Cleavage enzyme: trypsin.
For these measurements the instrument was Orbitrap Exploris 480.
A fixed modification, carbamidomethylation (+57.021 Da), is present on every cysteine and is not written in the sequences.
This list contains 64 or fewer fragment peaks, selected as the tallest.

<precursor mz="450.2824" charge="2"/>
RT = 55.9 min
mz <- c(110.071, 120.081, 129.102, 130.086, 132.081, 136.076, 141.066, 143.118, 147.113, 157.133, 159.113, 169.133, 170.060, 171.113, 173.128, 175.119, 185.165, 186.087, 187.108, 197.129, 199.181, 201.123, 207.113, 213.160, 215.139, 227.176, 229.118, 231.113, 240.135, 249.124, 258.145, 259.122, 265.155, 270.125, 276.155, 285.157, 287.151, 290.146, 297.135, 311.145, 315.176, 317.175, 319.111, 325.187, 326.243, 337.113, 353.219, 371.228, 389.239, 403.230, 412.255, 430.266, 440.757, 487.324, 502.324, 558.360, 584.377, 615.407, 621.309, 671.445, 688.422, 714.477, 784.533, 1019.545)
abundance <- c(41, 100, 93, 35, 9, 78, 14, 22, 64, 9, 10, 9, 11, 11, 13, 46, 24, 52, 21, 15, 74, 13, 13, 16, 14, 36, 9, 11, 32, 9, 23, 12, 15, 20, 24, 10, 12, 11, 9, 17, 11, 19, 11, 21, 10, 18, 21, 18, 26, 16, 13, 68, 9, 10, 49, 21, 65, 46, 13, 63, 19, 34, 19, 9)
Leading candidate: ANVLLLEK 0.99
Mods: none
Elemental formula: C41H74N10O12
Error: +1.6 ppm
Share of listed intensity explained: 29%
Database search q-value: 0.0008
Neutral mass: 898.550 Da
Peaks accounted for: 129.102 y1-H2O, 130.086 y1-NH3, 147.113 y1, 186.087 b2, 258.145 y2-H2O, 276.155 y2, 285.157 b3, 326.243 int. VLL, 371.228 y3-H2O, 389.239 y3, 502.324 y4, 615.407 y5, 714.477 y6